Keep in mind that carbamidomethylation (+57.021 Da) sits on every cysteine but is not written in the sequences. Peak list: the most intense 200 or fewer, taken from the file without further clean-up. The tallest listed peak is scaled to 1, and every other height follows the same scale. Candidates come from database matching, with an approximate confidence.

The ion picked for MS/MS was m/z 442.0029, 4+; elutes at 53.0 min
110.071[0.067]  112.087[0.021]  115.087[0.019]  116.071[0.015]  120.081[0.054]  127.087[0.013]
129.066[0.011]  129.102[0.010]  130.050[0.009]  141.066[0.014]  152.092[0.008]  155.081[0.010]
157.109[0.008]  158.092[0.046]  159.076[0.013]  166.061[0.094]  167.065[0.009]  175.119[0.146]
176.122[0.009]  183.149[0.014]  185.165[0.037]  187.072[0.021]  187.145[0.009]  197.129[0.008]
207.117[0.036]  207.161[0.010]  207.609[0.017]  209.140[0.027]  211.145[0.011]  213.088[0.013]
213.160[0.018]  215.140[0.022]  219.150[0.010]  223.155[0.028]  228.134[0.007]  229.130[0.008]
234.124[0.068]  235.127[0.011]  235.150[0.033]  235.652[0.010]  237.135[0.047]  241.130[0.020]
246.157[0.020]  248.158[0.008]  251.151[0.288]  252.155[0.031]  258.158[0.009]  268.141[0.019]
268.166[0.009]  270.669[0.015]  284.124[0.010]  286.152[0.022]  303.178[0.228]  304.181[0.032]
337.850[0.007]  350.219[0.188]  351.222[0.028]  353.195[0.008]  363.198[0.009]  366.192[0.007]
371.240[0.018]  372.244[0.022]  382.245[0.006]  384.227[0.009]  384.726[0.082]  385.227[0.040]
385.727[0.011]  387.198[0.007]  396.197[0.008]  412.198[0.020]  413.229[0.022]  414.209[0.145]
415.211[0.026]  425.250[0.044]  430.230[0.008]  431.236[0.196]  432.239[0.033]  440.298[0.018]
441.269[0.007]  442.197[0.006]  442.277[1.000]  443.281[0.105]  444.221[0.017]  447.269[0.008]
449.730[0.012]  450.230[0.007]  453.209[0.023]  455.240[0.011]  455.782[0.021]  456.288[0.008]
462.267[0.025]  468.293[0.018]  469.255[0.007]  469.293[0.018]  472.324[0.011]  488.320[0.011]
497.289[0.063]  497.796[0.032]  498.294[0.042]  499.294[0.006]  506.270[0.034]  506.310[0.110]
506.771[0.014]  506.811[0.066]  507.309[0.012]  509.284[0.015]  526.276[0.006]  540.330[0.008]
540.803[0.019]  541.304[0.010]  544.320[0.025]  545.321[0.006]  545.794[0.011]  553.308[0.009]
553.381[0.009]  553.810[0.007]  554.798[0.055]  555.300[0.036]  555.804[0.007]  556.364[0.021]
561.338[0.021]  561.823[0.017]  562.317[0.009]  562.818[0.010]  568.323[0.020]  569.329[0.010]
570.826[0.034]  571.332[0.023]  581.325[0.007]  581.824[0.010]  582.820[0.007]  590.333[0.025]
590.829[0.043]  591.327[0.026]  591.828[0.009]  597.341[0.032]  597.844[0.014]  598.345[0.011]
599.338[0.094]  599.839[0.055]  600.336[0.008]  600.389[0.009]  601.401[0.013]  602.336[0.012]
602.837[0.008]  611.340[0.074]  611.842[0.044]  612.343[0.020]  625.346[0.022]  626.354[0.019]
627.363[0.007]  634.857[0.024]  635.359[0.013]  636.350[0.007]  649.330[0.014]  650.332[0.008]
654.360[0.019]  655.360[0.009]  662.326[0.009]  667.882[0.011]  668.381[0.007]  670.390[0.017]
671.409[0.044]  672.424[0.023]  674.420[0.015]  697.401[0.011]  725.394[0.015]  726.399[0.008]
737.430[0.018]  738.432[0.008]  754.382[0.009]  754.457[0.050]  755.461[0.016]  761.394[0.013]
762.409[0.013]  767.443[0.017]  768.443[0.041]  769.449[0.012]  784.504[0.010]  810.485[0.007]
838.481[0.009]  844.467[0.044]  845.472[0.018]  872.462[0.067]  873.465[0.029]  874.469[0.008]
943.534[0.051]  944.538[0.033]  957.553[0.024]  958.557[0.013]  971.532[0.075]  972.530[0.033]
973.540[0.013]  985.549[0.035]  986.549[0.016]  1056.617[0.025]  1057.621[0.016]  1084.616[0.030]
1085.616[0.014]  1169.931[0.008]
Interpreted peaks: 175.119 [y1], 246.157 [y2], 303.178 [y3], 152.092 [y3^2], 431.236 [y4], 544.320 [y5], 754.457 [y7], 455.782 [y8^2], 506.310 [y9^2], 570.826 [y10^2], 599.338 [y11^2], 634.857 [y12^2], 251.151 [b2], 350.219 [b3], 497.289 [b4], 568.323 [b5], 625.346 [b6], 754.382 [b7], 506.270 [b9^2], 337.850 [b9^3], 554.798 [b10^2], 611.340 [b11^2], 667.882 [b12^2], 157.109 [y1-H2O], 158.092 [y1-NH3], 229.130 [y2-NH3], 286.152 [y3-NH3], 414.209 [y4-NH3], 207.609 [y4-NH3^2], 737.430 [y7-NH3], 447.269 [y8-NH3^2], 497.796 [y9-NH3^2], 561.823 [y10-H2O^2], 562.317 [y10-NH3^2], 590.333 [y11-H2O^2], 590.829 [y11-NH3^2], 545.794 [b10-H2O^2], 602.336 [b11-H2O^2], 223.155 [a2], 469.293 [a4], 540.330 [a5], 129.066 [AG internal], 159.076 [GE-CO internal], 183.149 [PL-CO internal], 187.072 [GE internal], 209.140 [HV-CO internal], 211.145 [PL internal], 237.135 [HV internal], 258.158 [TR internal], 387.198 [ETR internal], 444.221 [GETR internal], 455.240 [HVFA internal], 468.293 [TRPL internal], 110.071 [imm(H)], 112.087 [imm(R-NH3)], 120.081 [imm(F)], 176.122 [y1 13C], 252.155 [b2 13C], 304.181 [y3 13C], 351.222 [b3 13C], 415.211 [y4-NH3 13C], 432.239 [y4 13C], 456.288 [y8^2 13C], 498.294 [b4 13C], 499.294 [b4 13C2], 506.771 [b9^2 13C], 506.811 [y9^2 13C], 507.309 [y9^2 13C2], 545.321 [y5 13C], 555.300 [b10^2 13C], 555.804 [b10^2 13C2], 562.818 [y10-NH3^2 13C], 569.329 [b5 13C], 571.332 [y10^2 13C], 591.327 [y11-NH3^2 13C], 591.828 [y11-NH3^2 13C2], 599.839 [y11^2 13C], 600.336 [y11^2 13C2], 602.837 [b11-H2O^2 13C], 611.842 [b11^2 13C], 612.343 [b11^2 13C2], 635.359 [y12^2 13C], 668.381 [b12^2 13C], 738.432 [y7-NH3 13C], 755.461 [y7 13C]
Suggested sequence: IHVFAGETRPLLQGAR
Est. probability: 0.99
Modified residues: none | Precursor mass error: +1.7 ppm | Share of listed intensity explained: 49% | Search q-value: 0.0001 | Source protein: Methylthioribose-1-phosphate isomerase (mtnA, A0A857DII7) | Position in protein: 182-197 | Precursor neutral mass: 1763.982 Da | Residues whose order the peaks leave open: I1-H2

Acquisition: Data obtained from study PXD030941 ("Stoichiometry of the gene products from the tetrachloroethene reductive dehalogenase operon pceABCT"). The sample originates from Dehalobacter restrictus. Enzymatic digestion was performed using trypsin. Spectra from Orbitrap Exploris 480, fragmentation method HCD.